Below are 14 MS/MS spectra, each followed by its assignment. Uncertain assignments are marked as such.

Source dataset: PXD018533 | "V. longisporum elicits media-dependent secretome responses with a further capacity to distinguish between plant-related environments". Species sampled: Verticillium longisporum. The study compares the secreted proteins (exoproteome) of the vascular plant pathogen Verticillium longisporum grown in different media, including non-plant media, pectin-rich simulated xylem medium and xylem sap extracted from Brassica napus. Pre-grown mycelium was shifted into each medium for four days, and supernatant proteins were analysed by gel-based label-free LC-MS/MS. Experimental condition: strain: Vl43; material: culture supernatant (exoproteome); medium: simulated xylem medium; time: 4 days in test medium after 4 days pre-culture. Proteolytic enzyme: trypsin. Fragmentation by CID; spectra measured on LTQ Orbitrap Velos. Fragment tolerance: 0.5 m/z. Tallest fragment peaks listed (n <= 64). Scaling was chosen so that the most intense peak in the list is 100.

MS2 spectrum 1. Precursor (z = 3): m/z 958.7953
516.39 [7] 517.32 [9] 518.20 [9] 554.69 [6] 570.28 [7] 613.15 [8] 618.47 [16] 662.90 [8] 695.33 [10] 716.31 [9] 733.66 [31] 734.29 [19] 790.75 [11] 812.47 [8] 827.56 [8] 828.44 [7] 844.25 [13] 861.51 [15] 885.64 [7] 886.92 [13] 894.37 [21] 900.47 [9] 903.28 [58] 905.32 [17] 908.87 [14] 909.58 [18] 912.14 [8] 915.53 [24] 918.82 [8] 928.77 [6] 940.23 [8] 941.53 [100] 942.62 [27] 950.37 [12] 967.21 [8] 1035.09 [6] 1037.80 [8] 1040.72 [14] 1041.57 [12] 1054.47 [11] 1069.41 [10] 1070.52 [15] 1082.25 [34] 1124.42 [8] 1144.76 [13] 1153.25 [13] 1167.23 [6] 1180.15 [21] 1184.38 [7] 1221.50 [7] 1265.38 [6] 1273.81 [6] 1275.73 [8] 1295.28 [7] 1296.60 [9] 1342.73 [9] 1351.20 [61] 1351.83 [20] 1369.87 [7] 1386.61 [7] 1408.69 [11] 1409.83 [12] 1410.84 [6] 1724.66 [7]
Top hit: NSPTGIAAN(deam)ENPGANPNTLVDYFNQVR
ID confidence: 0.30
Lower-ranked matches: NSPTGIAANENPGANPN(deam)TLVDYFNQVR 0.20; NSPTGIAANEN(deam)PGANPNTLVDYFNQVR 0.15; NSPTGIAANENPGAN(deam)PNTLVDYFNQVR 0.10; other 0.25
The fragments leave the site open.
Measured neutral mass: 2873.364 Da
Fragment annotation under the best match: {"y4": 516.39, "b6": 570.28, "b8-NH3": 695.33, "y12++": 733.66, "y13++": 790.75, "b9": 827.56, "b18++": 861.51, "y16++": 903.28, "y7": 941.53, "y7 13C": 942.62, "y8": 1040.72, "b11": 1070.52, "y19++": 1082.25, "y21++": 1153.25, "b23++": 1180.15, "y11-NH3": 1351.83, "b15": 1409.83, "b15 13C": 1410.84}

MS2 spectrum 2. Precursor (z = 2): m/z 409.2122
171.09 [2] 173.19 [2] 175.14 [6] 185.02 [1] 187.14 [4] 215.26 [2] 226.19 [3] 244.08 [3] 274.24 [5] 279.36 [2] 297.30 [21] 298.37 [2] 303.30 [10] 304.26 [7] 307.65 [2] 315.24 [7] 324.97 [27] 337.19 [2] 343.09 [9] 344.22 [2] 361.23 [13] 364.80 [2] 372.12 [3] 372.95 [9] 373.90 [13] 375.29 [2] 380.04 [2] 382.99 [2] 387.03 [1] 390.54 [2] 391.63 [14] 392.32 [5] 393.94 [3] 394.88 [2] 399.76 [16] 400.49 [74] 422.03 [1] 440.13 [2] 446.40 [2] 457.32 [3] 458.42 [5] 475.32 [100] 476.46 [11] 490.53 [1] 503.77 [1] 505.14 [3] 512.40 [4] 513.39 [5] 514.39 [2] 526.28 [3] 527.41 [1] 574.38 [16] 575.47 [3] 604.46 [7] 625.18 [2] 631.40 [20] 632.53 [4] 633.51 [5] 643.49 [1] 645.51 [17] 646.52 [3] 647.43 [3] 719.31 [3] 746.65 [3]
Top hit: AN(deam)GVNSVR
ID confidence: 0.98
Monoisotopic mass: 816.4090 Da | Measured neutral mass: 816.410 Da | Order not shown by the fragments: none
Fragment annotation: {"y1": 175.14, "b2": 187.14, "b3-H2O": 226.19, "b3": 244.08, "y2": 274.24, "a4": 315.24, "b4": 343.09, "y3": 361.23, "y7++": 373.90, "precursor-H2O++": 400.49, "y4": 475.32, "y4 13C": 476.46, "b6-H2O": 526.28, "b6-H2O 13C": 527.41, "y5": 574.38, "y5 13C": 575.47, "y6": 631.40, "y6 13C": 632.53}

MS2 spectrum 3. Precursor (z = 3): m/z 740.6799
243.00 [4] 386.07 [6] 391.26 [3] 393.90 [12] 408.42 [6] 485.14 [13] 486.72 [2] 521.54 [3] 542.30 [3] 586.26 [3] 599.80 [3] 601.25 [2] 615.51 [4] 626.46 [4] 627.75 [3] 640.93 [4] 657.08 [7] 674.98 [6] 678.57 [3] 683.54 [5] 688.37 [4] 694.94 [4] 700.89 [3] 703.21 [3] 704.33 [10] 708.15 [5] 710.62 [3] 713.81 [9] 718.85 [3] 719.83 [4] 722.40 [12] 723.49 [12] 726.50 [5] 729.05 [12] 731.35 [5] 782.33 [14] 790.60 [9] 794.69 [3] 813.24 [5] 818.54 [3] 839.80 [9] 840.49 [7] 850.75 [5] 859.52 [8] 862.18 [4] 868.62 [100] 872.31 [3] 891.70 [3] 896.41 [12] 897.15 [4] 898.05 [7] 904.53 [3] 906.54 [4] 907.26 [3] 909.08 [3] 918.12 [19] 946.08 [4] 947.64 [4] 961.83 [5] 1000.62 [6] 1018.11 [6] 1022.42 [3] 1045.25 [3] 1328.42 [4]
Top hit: AN(-nh3)GC(cam)VGDGVTDDTAAIQALFNK
ID confidence: 0.35
Lower-ranked matches: other 0.65
Measured neutral mass: 2219.018 Da
Fragment annotation: {"b4": 386.07, "b5": 485.14, "b6": 542.30, "b7": 657.08, "y13++": 704.33, "y15++": 782.33, "b9": 813.24, "y16++": 839.80, "y17++": 868.62, "b10-H2O": 896.41, "y8": 904.53, "y18++": 918.12}

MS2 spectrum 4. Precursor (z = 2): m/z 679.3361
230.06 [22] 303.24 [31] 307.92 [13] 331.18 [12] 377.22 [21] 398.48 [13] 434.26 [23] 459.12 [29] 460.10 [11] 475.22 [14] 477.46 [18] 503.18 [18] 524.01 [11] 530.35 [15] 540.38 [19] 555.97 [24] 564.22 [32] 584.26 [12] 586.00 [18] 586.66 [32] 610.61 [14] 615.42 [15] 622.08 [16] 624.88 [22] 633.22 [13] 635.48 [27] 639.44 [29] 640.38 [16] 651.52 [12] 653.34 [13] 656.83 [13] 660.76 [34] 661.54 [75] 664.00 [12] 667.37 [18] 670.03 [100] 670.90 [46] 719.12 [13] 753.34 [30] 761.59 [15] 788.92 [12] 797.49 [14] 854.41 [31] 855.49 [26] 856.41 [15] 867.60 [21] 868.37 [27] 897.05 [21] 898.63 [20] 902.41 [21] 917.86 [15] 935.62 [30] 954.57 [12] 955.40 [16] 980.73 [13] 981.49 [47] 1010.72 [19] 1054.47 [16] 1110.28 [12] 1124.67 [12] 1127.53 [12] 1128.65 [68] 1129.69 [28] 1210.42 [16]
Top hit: TQFIDLYQ(deam)NSK
ID confidence: 0.60
Lower-ranked matches: TQFIDLYQN(deam)SK 0.40
The fragments leave the site open.
Measured neutral mass: 1356.658 Da
Fragment annotation under the best match: {"b2": 230.06, "y3-NH3": 331.18, "b3": 377.22, "precursor-H2O++": 670.03, "y6": 753.34, "y7": 868.37, "y8": 981.49, "y9": 1128.65, "y9 13C": 1129.69}

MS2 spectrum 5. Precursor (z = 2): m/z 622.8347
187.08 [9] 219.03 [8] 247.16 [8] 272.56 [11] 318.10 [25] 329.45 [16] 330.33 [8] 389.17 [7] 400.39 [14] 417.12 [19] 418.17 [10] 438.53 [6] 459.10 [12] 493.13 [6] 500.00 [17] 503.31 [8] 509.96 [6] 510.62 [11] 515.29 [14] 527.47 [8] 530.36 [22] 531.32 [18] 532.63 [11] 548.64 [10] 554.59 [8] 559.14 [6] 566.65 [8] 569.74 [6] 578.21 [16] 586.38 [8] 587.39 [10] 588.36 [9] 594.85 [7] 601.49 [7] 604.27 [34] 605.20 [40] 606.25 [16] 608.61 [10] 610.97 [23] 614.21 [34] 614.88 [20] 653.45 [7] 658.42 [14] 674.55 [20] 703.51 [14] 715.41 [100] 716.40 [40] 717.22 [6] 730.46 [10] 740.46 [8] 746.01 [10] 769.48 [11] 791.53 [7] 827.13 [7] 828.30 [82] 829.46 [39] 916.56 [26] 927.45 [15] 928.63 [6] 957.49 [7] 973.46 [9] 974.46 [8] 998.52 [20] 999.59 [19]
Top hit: FVAVIGE(me)DAGPR
ID confidence: 0.90
Monoisotopic mass: 1243.6561 Da | Measured neutral mass: 1243.655 Da | Order not shown by the fragments: F1-V2, P11-R12
Fragment annotation: {"a2": 219.03, "b2": 247.16, "b3": 318.10, "a4": 389.17, "y4": 400.39, "b4": 417.12, "y10++": 500.00, "y5": 515.29, "b5": 530.36, "b6": 587.39, "precursor-H2O++": 614.21, "y6": 658.42, "y7": 715.41, "y7 13C": 716.40, "b7": 730.46, "y8": 828.30, "y8 13C": 829.46, "b9": 916.56, "y9": 927.45, "y9 13C": 928.63, "b10": 973.46, "y10": 998.52}

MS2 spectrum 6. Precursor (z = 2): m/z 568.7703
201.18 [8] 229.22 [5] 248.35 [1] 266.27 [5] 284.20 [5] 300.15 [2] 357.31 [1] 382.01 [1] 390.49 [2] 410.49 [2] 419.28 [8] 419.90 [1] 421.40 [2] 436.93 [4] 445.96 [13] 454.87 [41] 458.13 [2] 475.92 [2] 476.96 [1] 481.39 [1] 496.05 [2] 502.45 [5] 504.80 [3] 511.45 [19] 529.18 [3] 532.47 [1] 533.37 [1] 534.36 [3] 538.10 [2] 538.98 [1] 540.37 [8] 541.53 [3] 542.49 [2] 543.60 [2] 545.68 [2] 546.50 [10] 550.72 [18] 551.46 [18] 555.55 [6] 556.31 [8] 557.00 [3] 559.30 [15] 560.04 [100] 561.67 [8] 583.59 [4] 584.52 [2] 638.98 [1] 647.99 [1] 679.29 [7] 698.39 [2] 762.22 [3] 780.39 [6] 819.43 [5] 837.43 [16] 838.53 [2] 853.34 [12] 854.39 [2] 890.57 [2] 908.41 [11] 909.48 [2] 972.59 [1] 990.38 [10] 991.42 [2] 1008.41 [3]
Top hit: unassigned
Measured neutral mass: 1135.526 Da

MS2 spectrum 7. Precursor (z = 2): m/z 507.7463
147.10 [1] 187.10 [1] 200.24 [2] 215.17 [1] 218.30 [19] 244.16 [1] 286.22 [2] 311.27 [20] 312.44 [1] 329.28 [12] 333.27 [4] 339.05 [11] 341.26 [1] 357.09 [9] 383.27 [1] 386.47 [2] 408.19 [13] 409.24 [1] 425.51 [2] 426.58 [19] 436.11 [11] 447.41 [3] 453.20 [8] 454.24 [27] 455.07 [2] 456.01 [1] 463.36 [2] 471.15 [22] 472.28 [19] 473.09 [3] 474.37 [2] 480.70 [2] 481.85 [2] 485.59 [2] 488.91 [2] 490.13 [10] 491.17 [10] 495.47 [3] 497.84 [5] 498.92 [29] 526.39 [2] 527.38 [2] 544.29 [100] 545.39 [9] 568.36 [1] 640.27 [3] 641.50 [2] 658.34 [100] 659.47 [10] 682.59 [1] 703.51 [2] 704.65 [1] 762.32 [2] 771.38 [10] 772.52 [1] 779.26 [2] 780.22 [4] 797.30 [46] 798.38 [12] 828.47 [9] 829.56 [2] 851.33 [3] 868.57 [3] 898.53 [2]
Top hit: AN(deam)GLNPNDAK
ID confidence: 0.99
Monoisotopic mass: 1013.4778 Da | Measured neutral mass: 1013.478 Da | Order not shown by the fragments: A1-N2
Fragment annotation: {"y2": 218.30, "a4": 329.28, "y3": 333.27, "b4-H2O": 339.05, "b4": 357.09, "y4": 447.41, "b5-H2O": 453.20, "b5-NH3": 454.24, "b5-NH3 13C": 455.07, "b5": 471.15, "precursor-H2O++": 498.92, "y5-H2O": 526.39, "y5": 544.29, "y5 13C": 545.39, "y6-H2O": 640.27, "y6": 658.34, "y6 13C": 659.47, "y7": 771.38, "y7 13C": 772.52, "b8-NH3": 780.22, "b8": 797.30, "b8 13C": 798.38, "y8": 828.47, "y8 13C": 829.56, "b9-NH3": 851.33, "b9": 868.57}

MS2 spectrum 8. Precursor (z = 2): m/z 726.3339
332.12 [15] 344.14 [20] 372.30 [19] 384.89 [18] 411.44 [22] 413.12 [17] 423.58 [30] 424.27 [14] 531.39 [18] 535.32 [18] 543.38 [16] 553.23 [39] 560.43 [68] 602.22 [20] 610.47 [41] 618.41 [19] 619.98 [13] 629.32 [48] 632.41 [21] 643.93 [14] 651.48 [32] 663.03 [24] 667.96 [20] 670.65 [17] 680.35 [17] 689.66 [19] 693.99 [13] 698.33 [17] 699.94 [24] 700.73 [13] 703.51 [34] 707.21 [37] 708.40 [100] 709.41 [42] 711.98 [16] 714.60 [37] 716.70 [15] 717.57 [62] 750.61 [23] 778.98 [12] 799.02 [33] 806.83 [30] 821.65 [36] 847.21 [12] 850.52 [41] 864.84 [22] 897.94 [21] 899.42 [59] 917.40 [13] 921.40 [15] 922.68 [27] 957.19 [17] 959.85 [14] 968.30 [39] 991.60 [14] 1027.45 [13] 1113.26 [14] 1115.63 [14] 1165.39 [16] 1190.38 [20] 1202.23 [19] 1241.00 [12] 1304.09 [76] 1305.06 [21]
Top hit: GC(pam)ADLADSLSC(cam)LR
ID confidence: 0.35
Lower-ranked matches: other 0.65
Measured neutral mass: 1450.653 Da
Fragment annotation: {"b5": 531.39, "y4": 535.32, "b6": 602.22, "precursor-H2O++": 717.57, "y7": 850.52, "b9-H2O": 899.42, "b9": 917.40, "y8": 921.40}

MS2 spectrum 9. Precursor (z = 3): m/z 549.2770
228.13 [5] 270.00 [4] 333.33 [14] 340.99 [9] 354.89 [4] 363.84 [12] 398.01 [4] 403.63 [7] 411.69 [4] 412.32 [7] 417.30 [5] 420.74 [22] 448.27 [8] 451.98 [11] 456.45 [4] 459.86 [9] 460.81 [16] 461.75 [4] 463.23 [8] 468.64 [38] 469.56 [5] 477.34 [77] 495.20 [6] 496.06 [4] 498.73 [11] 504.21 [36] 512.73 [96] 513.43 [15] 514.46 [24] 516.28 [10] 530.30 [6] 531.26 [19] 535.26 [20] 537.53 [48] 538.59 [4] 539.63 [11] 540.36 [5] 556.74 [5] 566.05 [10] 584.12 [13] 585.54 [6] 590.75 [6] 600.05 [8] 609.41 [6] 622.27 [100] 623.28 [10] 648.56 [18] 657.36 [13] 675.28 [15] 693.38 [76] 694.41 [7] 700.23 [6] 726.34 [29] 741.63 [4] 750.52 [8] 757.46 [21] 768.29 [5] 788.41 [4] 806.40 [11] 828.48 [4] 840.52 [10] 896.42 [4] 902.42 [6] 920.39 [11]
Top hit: GKNQ(deam)SPINLASSDWK
ID confidence: 0.55
Lower-ranked matches: GKN(deam)QSPINLASSDWK 0.40
The fragments leave the site open.
Measured neutral mass: 1644.809 Da
Fragment annotation under the best match: {"y2": 333.33, "b7++": 363.84, "y7++": 403.63, "b8++": 420.74, "y3": 448.27, "y8++": 460.81, "b9++": 477.34, "b10++": 512.73, "b5": 516.28, "y4": 535.26, "y10++": 566.05, "y11++": 609.41, "y5": 622.27, "y5 13C": 623.28, "b13-H2O++": 648.56, "b13++": 657.36, "y6-H2O": 675.28, "y6": 693.38, "y6 13C": 694.41, "b7": 726.34, "b14++": 750.52, "y7-H2O": 788.41, "y7": 806.40, "b8": 840.52, "y8-H2O": 902.42, "y8": 920.39}

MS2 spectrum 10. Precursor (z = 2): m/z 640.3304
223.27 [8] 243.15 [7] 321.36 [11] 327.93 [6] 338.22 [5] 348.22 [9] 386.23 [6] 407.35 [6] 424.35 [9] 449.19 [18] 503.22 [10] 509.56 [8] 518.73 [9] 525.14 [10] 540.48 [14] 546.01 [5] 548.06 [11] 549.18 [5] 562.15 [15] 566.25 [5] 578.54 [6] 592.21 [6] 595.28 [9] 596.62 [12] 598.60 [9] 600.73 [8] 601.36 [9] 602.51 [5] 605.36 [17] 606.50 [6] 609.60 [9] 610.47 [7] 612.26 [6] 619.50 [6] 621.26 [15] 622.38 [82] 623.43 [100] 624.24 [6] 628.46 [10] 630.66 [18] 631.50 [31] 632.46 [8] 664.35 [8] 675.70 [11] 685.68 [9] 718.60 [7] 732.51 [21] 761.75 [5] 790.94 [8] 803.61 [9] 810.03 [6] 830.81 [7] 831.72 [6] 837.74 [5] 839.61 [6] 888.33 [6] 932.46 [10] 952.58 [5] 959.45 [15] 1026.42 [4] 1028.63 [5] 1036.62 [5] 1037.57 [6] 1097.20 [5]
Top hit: AEFEAGLLQSSK
ID confidence: 0.99
Monoisotopic mass: 1278.6456 Da | Measured neutral mass: 1278.646 Da | Order not shown by the fragments: A1-E2, L8-Q9, S10-K12
Fragment annotation: {"y3": 321.36, "y6++": 338.22, "b3": 348.22, "y4 or a4": 449.19, "y10++": 540.48, "b5": 548.06, "b5 13C": 549.18, "y5": 562.15, "b6": 605.36, "b6 13C": 606.50, "precursor-H2O++": 631.50, "y7": 732.51, "y8": 803.61, "y9": 932.46, "b9": 959.45, "b10-H2O": 1028.63}

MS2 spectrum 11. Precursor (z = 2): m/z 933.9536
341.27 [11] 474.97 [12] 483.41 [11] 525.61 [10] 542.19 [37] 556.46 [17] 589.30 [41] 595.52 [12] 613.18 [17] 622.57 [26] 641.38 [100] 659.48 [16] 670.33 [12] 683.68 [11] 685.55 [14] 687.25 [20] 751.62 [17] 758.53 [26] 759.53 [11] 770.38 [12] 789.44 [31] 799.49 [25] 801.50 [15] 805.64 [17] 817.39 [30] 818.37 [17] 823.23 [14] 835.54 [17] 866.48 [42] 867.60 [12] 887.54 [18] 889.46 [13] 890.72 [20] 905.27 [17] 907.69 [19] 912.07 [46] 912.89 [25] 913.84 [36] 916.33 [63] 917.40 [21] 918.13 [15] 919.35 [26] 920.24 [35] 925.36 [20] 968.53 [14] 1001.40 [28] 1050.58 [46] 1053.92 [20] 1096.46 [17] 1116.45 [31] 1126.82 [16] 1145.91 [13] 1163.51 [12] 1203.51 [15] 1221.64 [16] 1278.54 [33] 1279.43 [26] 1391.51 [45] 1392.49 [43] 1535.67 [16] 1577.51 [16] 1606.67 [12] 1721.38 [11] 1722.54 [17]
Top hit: M(ox)AAWLDLIADEFE(me)ANK
ID confidence: 0.85
Lower-ranked matches: other 0.15
Monoisotopic mass: 1865.8870 Da | Measured neutral mass: 1865.893 Da | Order not shown by the fragments: M1-A3, I8-A9, E11-F12, N15-K16
Fragment annotation: {"y4": 474.97, "b5": 589.30, "y13++ or a7": 789.44, "b7-H2O": 799.49, "b7": 817.39, "b7 13C": 818.37, "y7": 866.48, "y7 13C": 867.60, "y8-H2O": 919.35, "b9": 1001.40, "y9": 1050.58, "b10": 1116.45, "y10": 1163.51, "y11": 1278.54, "y11 13C": 1279.43, "y12": 1391.51, "y12 13C": 1392.49, "b13": 1535.67, "y13": 1577.51, "b14": 1606.67}

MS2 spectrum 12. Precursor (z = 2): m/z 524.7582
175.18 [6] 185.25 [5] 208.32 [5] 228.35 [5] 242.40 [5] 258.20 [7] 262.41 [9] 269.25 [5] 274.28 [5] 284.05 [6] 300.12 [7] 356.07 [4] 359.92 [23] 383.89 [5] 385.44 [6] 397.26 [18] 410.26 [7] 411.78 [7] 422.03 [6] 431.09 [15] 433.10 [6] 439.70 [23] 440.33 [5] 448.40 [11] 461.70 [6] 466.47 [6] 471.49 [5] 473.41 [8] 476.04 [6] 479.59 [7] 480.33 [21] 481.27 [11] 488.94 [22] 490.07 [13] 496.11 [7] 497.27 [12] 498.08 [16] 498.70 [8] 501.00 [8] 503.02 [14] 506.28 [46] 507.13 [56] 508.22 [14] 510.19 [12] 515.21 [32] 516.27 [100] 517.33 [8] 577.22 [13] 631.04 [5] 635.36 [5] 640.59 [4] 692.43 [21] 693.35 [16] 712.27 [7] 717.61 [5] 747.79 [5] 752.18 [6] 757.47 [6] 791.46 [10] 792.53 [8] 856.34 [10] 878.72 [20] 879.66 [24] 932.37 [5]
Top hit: VASVDEC(pam)VR
ID confidence: 0.90
Monoisotopic mass: 1047.5019 Da | Measured neutral mass: 1047.502 Da | Order not shown by the fragments: V1-A2
Fragment annotation: {"y1": 175.18, "b3": 258.20, "y2": 274.28, "y3": 448.40, "y4": 577.22, "y5": 692.43, "b7-H2O": 757.47, "y6": 791.46, "y7": 878.72}

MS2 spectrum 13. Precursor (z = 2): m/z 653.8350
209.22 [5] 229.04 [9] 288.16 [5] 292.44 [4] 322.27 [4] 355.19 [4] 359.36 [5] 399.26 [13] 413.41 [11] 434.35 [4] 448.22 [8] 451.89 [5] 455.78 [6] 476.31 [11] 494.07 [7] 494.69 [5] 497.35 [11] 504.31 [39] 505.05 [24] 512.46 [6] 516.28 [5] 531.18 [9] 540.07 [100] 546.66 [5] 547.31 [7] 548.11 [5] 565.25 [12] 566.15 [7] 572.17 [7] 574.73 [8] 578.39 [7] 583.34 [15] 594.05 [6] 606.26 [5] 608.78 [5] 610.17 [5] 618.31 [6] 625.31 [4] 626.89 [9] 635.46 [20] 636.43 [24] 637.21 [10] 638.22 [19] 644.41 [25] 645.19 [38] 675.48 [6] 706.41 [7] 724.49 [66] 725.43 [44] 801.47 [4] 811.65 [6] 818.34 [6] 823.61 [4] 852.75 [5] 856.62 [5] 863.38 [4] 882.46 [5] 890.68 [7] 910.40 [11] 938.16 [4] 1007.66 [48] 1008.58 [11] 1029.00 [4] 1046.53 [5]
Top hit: IDAPSVPDLHN(deam)K
ID confidence: 0.80
Lower-ranked matches: other 0.20
Measured neutral mass: 1305.655 Da
Fragment annotation: {"b2": 229.04, "y3": 399.26, "y8++": 455.78, "y9++": 504.31, "y4": 512.46, "y10++": 540.07, "b6-H2O": 565.25, "b6": 583.34, "precursor-H2O++": 645.19, "y6-H2O": 706.41, "y6": 724.49, "y8": 910.40, "y9": 1007.66, "y9 13C": 1008.58}

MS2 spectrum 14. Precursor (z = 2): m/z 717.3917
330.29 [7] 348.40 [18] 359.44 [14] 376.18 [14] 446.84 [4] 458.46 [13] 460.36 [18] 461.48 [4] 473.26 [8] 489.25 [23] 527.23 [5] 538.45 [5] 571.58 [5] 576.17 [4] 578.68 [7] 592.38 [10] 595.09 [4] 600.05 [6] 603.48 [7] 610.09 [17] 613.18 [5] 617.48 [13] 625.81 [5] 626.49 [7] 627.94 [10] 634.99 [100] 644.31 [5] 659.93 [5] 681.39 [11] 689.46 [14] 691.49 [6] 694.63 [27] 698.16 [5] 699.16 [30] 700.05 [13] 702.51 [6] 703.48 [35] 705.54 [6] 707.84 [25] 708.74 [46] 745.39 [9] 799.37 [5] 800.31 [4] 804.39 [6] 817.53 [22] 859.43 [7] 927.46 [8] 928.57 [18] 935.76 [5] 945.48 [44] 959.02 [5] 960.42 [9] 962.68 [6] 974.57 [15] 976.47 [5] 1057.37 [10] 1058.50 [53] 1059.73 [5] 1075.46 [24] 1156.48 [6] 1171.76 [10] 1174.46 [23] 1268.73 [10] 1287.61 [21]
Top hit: (fo)-HPLLQQNDTVIK
ID confidence: 0.90
Monoisotopic mass: 1432.7674 Da | Measured neutral mass: 1432.769 Da | Order not shown by the fragments: none
Fragment annotation: {"y3": 359.44, "b3": 376.18, "y4": 460.36, "y4 13C": 461.48, "y8++": 473.26, "b4": 489.25, "b5": 617.48, "y11++": 634.99, "y6": 689.46, "precursor-H2O++": 708.74, "b6": 745.39, "y7-H2O": 799.37, "y7": 817.53, "b7": 859.43, "y8-H2O": 927.46, "y8": 945.48, "b8": 974.57, "b9-H2O": 1057.37, "y9": 1058.50, "b9": 1075.46, "b10-H2O": 1156.48, "y10": 1171.76, "b10": 1174.46, "y11": 1268.73, "b11": 1287.61}